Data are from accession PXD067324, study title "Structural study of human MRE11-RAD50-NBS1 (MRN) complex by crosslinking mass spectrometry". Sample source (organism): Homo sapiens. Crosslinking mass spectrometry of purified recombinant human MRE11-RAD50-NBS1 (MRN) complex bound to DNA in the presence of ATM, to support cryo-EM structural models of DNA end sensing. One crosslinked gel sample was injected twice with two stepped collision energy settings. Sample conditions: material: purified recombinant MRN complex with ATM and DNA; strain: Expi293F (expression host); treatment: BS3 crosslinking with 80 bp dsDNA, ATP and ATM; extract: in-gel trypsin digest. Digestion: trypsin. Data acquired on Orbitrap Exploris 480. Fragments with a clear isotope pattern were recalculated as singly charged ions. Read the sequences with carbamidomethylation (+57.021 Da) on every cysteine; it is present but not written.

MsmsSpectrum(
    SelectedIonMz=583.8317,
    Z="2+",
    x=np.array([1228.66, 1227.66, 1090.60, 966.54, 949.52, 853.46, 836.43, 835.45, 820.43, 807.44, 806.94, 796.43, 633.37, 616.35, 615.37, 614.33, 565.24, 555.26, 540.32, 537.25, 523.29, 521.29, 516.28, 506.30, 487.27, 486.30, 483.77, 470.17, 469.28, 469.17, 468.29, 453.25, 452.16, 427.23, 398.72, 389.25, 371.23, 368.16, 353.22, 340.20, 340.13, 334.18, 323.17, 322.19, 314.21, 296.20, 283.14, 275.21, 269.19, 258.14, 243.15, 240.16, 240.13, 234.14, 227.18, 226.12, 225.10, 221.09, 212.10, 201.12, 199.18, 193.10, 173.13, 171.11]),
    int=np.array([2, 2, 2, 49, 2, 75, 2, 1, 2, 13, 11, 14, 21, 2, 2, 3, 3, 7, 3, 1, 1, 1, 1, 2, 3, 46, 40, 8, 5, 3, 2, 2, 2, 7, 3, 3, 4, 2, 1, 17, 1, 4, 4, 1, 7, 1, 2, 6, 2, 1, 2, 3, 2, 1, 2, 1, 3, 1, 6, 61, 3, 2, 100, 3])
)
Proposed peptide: SLLGYFPNKK [99%]
Elemental formula: C56H87N13O14
Calculated mass: 1165.6495 Da
Precursor mass error: -0.6 ppm
Cleavages seen: 8 of 9
Taxon: Homo sapiens
Measured neutral mass: 1165.649 Da
Termini: one end was not made by the enzyme
Order taken from the database: none
Fragment annotation:
internal-LG	171.11
a2	173.13
internal-GY-CO	193.10
internal-LL-CO	199.18
b2	201.12
internal-PN	212.10
internal-GY	221.09
internal-LL	227.18
internal-NK	243.15
y2	275.21
b3-H2O	296.20
b3	314.21
internal-LGY	334.18
internal-PNK	340.20
b4-H2O	353.22
internal-GYF	368.16
b4	371.23
y3	389.25
y6^2	398.72
y7^2	427.23
y4-H2O	468.29
y4-NH3	469.28
y8^2	483.77
y4	486.30
internal-FPNK	487.27
b5-H2O	516.28
y9^2	540.32
y5-NH3	616.35
y5	633.37
y6	796.43
y7-NH3	836.43
y7	853.46
y8-NH3	949.52
y8	966.54